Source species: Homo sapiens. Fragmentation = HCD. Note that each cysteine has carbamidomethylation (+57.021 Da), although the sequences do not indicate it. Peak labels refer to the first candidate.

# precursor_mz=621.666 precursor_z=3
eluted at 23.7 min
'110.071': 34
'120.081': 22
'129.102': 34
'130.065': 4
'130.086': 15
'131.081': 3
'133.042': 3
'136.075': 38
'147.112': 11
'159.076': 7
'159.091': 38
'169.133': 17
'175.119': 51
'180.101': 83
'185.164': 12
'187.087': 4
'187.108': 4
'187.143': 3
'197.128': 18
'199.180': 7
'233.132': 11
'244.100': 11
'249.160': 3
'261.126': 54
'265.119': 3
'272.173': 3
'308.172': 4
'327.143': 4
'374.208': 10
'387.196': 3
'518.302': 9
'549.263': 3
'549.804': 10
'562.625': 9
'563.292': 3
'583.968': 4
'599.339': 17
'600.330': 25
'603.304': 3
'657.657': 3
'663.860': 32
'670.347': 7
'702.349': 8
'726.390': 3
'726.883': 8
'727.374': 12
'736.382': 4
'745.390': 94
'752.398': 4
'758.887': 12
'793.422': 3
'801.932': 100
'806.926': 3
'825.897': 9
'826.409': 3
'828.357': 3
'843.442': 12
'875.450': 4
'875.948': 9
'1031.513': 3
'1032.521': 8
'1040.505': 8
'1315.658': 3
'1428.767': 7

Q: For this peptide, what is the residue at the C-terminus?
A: R, that is, arginine.

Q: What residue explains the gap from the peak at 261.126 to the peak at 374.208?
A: Gap 113.082: leucine or isoleucine (L/I), residue mass 113.084.

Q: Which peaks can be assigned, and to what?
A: y1 (175.119), y3 (387.196), y7 (727.374), y10++ (549.804), y11++ (599.339), y12++ (663.860), y13++ (745.390), y14++ (801.932), y15++ (875.450), y15+++ (583.968), b2 (261.126), b3 (374.208), y13-H2O++ (736.382), y14-NH3++ (793.422), b2-CH4SO (197.128), a2 (233.132), parent-CH4SO+++ (600.330), int(VS) (187.108), Imm-Y (136.075), y15++ M+1 (875.948)

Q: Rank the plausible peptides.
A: LM[+15.9949]IYEVSKRPSGVPDR
How sure: 0.99